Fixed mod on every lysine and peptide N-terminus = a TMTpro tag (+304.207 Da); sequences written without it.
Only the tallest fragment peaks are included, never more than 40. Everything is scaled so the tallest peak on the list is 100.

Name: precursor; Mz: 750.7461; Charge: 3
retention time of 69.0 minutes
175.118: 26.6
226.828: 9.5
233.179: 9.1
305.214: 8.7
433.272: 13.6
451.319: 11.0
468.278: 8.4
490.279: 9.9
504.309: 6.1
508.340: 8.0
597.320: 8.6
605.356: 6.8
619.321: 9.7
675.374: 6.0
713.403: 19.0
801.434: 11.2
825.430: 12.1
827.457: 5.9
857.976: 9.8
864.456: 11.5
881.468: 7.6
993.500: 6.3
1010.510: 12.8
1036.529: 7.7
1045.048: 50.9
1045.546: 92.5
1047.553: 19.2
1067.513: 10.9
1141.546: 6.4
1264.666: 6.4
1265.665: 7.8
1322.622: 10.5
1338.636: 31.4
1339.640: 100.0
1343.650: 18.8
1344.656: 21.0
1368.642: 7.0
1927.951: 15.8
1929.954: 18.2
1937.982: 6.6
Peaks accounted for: y1 175.118, y10^2 713.403, b4 825.430, y8 864.456, b9^2 801.434, b10^2 857.976, cleaved tag 305.214, b2 597.320, b1 468.278, y9 993.500, y12^2 827.457
Best candidate: YEIDKESGALFVDR
Probability: 99%
Elemental formula: C89[13C]14H162N20[15N]4O31
Calculated monoisotopic mass: 2249.2189 Da
Precursor error: -1.1 ppm
Observed mass: 2249.216 Da
Order not shown by the fragments: I3-D4, S7-A9, F11-D13
Probably mixed in: QATFEEMIAR (2+), giving y4 490.279, b2 504.309, b3 605.356, y5 619.321, b5 881.468, b6 1010.510, y9 1067.513, b7 1141.546

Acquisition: The proteins underwent trypsin digestion. The experiment used Orbitrap Fusion Lumos as its mass spectrometer.